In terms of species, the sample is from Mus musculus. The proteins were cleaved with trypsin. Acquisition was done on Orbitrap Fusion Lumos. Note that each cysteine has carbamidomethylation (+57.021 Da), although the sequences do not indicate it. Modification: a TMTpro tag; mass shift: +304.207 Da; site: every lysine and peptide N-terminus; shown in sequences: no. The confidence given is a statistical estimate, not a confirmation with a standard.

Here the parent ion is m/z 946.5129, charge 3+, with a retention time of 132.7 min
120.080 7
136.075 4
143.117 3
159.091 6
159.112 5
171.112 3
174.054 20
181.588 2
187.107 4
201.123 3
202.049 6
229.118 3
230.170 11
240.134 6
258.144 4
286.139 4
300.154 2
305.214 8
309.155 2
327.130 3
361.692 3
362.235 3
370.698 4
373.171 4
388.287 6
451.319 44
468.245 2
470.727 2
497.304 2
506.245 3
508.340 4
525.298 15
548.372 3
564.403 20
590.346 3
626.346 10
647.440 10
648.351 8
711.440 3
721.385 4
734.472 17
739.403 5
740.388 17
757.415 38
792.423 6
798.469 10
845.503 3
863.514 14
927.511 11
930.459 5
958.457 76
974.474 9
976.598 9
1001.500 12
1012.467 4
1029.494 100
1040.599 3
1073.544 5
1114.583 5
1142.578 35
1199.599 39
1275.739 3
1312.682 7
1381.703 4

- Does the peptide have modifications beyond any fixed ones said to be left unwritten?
  Yes, it is modified: dioxidation on W5 and oxidation on M18.

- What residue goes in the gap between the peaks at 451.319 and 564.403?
  The separation is 113.084, consistent with leucine or isoleucine (L/I) at residue mass 113.084.

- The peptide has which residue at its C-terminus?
  K, that is, lysine.

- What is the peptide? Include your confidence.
  GYTNW[+31.9898]AIGLSVADLIESM[+15.9949]LK
Est. probability: 90%

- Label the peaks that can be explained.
  451.32 = y1; 564.40 = y2; 711.44 = y3; 798.47 = y4; 927.51 = y5; 1040.60 = y6; 362.24 = b1; 525.30 = b2; 626.35 = b3; 740.39 = b4; 958.46 = b5; 1029.49 = b6; 1142.58 = b7; 1199.60 = b8; 1312.68 = b9; 647.44 = y3-CH4SO; 734.47 = y4-CH4SO; 863.51 = y5-CH4SO; 976.60 = y6-CH4SO; 1275.74 = y9-CH4SO; 1012.47 = b6-NH3; 1381.70 = b10-H2O; 497.30 = a2; 930.46 = a5; 1001.50 = a6; 1114.58 = a7; 143.12 = IG-CO internal; 159.11 = SV-CO internal; 171.11 = IG internal; 187.11 = SV internal; 201.12 = LS internal; 229.12 = DL internal; 240.13 = GLS-H2O internal; 258.14 = GLS internal; 286.14 = VAD internal; 300.15 = ADL internal; 373.17 = SVAD internal; 136.08 = immonium Y; 159.09 = immonium W; 305.21 = tag ion

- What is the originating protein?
  L-lactate dehydrogenase B chain (Ldhb, P16125), residues 247 to 266.

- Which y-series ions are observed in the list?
  y1, y2, y3, y4, y5 and y6.

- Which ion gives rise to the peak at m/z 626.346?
  Identity of m/z 626.346: b3 - the first 3 residues (GYT), charge 1+.